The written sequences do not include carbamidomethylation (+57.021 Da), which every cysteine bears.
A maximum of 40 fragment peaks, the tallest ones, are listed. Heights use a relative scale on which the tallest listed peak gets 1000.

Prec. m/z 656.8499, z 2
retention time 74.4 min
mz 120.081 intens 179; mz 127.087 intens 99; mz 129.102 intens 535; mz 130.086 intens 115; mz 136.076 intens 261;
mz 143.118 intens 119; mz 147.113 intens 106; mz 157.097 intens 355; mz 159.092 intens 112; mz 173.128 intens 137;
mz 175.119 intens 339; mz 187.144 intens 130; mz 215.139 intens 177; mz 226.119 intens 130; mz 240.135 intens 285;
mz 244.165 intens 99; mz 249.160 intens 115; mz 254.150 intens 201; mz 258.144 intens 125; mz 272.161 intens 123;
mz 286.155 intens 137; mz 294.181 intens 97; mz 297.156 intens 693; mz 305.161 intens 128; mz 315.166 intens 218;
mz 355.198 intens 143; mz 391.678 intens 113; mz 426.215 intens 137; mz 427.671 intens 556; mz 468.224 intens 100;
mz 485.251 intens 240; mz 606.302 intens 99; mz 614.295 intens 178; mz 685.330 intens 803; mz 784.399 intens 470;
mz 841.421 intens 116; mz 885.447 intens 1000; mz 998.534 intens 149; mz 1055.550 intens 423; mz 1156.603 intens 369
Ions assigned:
m/z 175.119: y1
m/z 485.251: y3
m/z 614.295: y4
m/z 685.330: y5
m/z 784.399: y6
m/z 885.447: y7
m/z 998.534: y8
m/z 1055.550: y9
m/z 1156.603: y10
m/z 157.097: b1
m/z 258.144: b2
m/z 315.166: b3
m/z 305.161: y2-NH3
m/z 468.224: y3-NH3
m/z 240.135: b2-H2O
m/z 297.156: b3-H2O
m/z 129.102: a1
m/z 187.144: internal LT-CO
m/z 215.139: internal LT
m/z 254.150: internal TGL-H2O
m/z 272.161: internal TGL
m/z 120.081: immonium F
m/z 136.076: immonium Y
Peptide matches:
#1 [Carbamyl]-LTGLTVAEYFR (confidence 0.99)
Molecular formula: C60H93N15O18
Calculated monoisotopic mass: 1311.6823 Da
Error: +2.2 ppm
Bonds covered: 9 of 10
Protein: ATP synthase F(1) complex subunit beta, mitochondrial (ATP5F1B, P06576)
Protein positions: 284-294
Species: Homo sapiens
Residues whose order the peaks leave open: Y9-F10

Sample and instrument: Source species: Homo sapiens. The sample: clinical group: histologically normal; time: adult; material: CD4+ T cells; extract: basic reversed-phase peptide fractionation; method: basic reversed-phase fractionation, LTQ Orbitrap Elite; fraction: 02. Peptide fragmentation: HCD.